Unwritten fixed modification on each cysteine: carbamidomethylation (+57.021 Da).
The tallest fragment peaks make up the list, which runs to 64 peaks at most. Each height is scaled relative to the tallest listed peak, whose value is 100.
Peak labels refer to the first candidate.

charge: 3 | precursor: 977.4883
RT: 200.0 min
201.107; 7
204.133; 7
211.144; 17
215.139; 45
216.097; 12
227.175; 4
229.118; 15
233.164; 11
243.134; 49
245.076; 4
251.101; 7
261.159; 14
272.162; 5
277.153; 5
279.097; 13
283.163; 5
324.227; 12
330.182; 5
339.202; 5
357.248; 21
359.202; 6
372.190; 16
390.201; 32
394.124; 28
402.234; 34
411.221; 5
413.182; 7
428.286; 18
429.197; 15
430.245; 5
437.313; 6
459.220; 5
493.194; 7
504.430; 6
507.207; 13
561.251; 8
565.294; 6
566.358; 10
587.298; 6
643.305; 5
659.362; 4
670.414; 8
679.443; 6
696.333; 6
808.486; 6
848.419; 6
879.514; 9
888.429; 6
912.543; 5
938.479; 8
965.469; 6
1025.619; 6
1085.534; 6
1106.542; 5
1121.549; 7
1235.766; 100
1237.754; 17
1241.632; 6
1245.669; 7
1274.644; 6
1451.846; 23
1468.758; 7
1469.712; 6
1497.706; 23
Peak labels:
m/z 204.133: y2
m/z 402.234: y4
m/z 493.194: b4
m/z 565.294: y5
m/z 696.333: y6
m/z 848.419: y14-NH3++
m/z 938.479: y8
m/z 1085.534: y9
m/z 1106.542: y19++
m/z 1497.706: y12
Best hit: VDYDLIDISLASKPEWFLEMYPTGK (prob. 90%)
Mods: none
Calculated monoisotopic mass: 2929.4459 Da
Precursor mass error: -1.0 ppm
Intensity explained: 14%
Bond coverage: 9 of 24
Neutral mass: 2929.443 Da

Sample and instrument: Material from Schistosoma mansoni was analysed. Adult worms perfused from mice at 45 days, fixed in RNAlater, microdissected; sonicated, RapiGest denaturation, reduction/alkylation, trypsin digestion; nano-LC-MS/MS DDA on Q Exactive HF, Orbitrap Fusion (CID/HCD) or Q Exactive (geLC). Conditions of this sample: material: male head; time: adult, 45 days after mouse infection; sex: male. Enzyme used for proteolysis: trypsin.